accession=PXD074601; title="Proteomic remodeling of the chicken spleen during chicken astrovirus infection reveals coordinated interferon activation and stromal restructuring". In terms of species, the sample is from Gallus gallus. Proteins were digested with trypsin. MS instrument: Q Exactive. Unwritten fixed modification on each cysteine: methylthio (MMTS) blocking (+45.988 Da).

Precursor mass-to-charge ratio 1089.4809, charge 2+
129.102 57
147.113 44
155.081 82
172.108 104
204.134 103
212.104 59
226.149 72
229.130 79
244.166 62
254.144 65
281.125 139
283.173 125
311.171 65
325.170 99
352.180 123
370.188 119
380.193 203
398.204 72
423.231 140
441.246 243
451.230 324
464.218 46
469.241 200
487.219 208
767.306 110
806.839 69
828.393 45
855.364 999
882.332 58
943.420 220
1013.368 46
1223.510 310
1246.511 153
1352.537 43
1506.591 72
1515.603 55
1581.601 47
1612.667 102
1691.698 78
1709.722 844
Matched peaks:
- y1 +K, 147.113
- y2 +G, 204.134
- y4 +ME, 464.218
- y7 +GMD, 767.306
- y8 +D, 882.332
- y9 +M, 1013.368
- y11 +PL, 1223.510
- y13 +YE, 1515.603
- y14 +P, 1612.667
- y14^2+, 806.839
- y15 +P, 1709.722
- y15^2+, 855.364
- b6, 469.241
- y1-18, 129.102
- y15-18, 1691.698
- b6-18, 451.230
- a6, 441.246
- int GP, 155.081
- int GPG, 212.104
- int GPGV, 311.171
- int PPYE, 487.219
Best candidate: ASGPGVPPYEPLMDGMDMEGK
Reliability: 99%
Could also be: none found
Modifications: none; Mass error: -0.3 ppm; Intensity explained: 67%; Backbone bonds with an ion: 10 of 20; Protein: Interferon-inducible transmembrane protein 3 (A0A1S7BHL7); Observed mass: 2176.947 Da; Order not shown by the fragments: A1-V6, Y9-E10, P11-L12, G15-D17, M18-E19